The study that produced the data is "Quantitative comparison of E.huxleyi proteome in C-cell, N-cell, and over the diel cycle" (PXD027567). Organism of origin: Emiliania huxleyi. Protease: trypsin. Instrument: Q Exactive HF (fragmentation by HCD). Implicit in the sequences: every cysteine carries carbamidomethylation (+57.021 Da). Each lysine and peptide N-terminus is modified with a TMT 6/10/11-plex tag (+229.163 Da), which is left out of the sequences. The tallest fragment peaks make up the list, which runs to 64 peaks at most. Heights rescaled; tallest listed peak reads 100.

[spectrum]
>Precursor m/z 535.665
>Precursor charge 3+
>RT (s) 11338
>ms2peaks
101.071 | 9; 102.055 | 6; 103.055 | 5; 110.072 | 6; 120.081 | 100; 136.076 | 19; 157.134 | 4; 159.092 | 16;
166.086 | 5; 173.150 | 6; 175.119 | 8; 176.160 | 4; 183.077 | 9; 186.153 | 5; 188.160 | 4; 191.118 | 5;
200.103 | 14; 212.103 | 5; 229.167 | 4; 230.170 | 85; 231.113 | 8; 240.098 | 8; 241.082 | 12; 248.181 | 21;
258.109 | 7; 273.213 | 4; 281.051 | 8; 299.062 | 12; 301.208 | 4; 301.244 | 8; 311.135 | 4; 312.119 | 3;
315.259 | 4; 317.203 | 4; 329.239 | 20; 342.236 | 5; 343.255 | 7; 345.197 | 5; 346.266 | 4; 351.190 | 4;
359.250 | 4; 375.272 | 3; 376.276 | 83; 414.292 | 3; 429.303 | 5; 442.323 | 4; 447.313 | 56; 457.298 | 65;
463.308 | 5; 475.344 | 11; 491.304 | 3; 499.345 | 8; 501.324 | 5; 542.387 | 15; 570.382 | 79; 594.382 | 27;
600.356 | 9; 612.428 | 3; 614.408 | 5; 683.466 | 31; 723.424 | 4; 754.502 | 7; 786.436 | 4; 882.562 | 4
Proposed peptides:
  VQLLAQEFAK (prob. 99%)
Modifications: only the fixed ones; Molecular formula: C69[13C]8H127N15[15N]2O19; Matched intensity: 70%; Bond coverage: 9 of 9; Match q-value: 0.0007; Order not shown by the fragments: none
Peak labels:
* 101.071 = immonium Q
* 102.055 = immonium E
* 120.081 = immonium F
* 200.103 = int(AQ)
* 230.170 = intact tag
* 240.098 = int(QE-H2O)
* 258.109 = int(QE)
* 301.244 = a(1)+
* 329.239 = b(1)+
* 359.250 = y(1)-NH3+
* 376.276 = y(1)+
* 429.303 = a(2)+
* 447.313 = y(2)+
* 457.298 = b(2)+
* 542.387 = a(3)+
* 570.382 = b(3)+
* 594.382 = y(3)+
* 683.466 = b(4)+
* 723.424 = y(4)+
* 754.502 = b(5)+
* 882.562 = b(6)+